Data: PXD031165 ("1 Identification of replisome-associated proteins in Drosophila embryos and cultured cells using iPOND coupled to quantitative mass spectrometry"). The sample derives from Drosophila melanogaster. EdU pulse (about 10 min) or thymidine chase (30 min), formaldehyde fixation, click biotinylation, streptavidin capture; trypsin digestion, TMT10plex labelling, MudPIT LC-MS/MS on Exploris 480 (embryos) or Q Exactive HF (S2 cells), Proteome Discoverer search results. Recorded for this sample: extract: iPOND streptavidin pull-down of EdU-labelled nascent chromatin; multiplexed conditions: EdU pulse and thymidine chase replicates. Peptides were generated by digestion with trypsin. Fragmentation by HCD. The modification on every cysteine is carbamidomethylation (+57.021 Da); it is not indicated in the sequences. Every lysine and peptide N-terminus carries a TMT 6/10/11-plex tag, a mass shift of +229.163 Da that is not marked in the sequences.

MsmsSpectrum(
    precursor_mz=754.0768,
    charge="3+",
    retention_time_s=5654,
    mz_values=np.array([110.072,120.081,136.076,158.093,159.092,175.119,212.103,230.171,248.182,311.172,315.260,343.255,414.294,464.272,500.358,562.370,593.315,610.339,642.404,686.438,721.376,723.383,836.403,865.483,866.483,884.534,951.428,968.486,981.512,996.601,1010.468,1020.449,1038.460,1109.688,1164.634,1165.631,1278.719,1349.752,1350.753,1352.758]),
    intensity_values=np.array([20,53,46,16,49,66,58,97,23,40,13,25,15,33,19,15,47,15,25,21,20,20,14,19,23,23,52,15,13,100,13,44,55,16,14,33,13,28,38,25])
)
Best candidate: SFEQDDSILPNVWIVIR (secure, 99%)
Modified residues: only the fixed ones | Theoretical neutral mass: 2259.2102 Da | Precursor mass error: -0.7 ppm | Backbone bonds with an ion: 11 of 16 | Source protein: Probable tRNA(His) guanylyltransferase (Thg, Q9V3N8) | Location: 11-27 | Taxon: Drosophila melanogaster | Precursor neutral mass: 2259.209 Da | Order not fixed by the main ion series: S1-F2, P10-V12, I14-I16
Assignments: 996.601 y8, 230.171 cleaved tag, 175.119 y1, 212.103 PN internal, 1038.460 b7, 120.081 immonium F, 951.428 b6, 159.092 immonium W, 593.315 b3, 1020.449 b7-H2O, 311.172 PNV internal, 464.272 b2, 686.438 y5, 721.376 b4, 500.358 y4, 158.093 y1-NH3, 1109.688 y9, 610.339 PNVWI internal, 836.403 b5, 1010.468 a7